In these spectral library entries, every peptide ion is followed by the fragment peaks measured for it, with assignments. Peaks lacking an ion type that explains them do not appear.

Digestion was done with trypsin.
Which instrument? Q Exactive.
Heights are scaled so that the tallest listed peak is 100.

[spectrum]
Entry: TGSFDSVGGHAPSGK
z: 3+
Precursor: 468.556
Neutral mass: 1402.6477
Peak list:
1011.48  6.9 y_11
896.45  8.5 y_10
710.36  46.0 y_8
653.34  6.5 y_7
459.26  30.1 y_5
388.22  65.5 y_4
355.68  14.9 y_8++
323.15  17.7 internal GGHA
291.17  14.7 y_3
263.10  14.1 internal FD
252.11  10.9 internal GGH
235.11  19.7 internal SF
207.11  61.0 internal SF-CO
204.13  21.5 y_2
203.07  7.3 internal DS
187.11  7.6 y_2-NH3
159.08  50.9 b_2
147.11  18.5 y_1
130.09  16.8 y_1-NH3
129.10  47.2 y_1-H2O
120.08  100.0 imm(F)
115.05  6.2 internal GG
110.07  53.4 imm(H)
Certainty: confident

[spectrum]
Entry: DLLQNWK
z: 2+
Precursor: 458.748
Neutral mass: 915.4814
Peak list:
688.38  22.2 y_5
575.29  8.5 y_4
558.27  21.4 y_4-NH3
557.28  7.1 y_4-H2O
447.23  15.0 y_3
430.21  4.7 y_3-NH3
429.19  1.9 internal QNW
356.19  8.9 internal LQN
333.19  16.1 y_2
316.17  2.4 y_2-NH3
301.13  3.4 internal NW
273.13  9.8 internal NW-CO
243.11  3.8 internal QN
242.15  10.7 internal LQ
229.12  15.1 b_2
201.12  100.0 a_2
159.09  10.7 imm(W)
147.11  8.6 y_1
130.09  5.9 y_1-NH3
129.10  6.1 y_1-H2O
101.07  1.9 imm(Q)
Certainty: confident

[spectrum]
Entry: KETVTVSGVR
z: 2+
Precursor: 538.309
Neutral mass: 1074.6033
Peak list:
947.51  45.6 y_9
818.47  100.0 y_8
717.42  22.7 y_7
618.35  38.7 y_6
517.31  4.2 y_5
418.24  5.6 y_4
258.14  4.0 b_2
241.12  5.5 b_2-NH3
240.13  16.1 b_2-H2O
201.12  5.4 internal TV
187.11  7.8 internal VS
183.11  4.6 internal TV-H2O
175.12  24.4 y_1
173.13  4.0 internal TV-CO
158.09  4.2 y_1-NH3
102.05  6.0 imm(E)
Certainty: confident

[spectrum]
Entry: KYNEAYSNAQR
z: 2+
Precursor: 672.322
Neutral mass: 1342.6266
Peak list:
1343.63  17.3 precursor
1215.54  68.1 y_10
1052.48  100.0 y_9
938.43  10.0 y_8
809.40  50.6 y_7
738.35  31.6 y_6
575.29  9.2 y_5
175.12  8.0 y_1
136.08  9.4 imm(Y)
101.11  6.4 a_1
Certainty: confident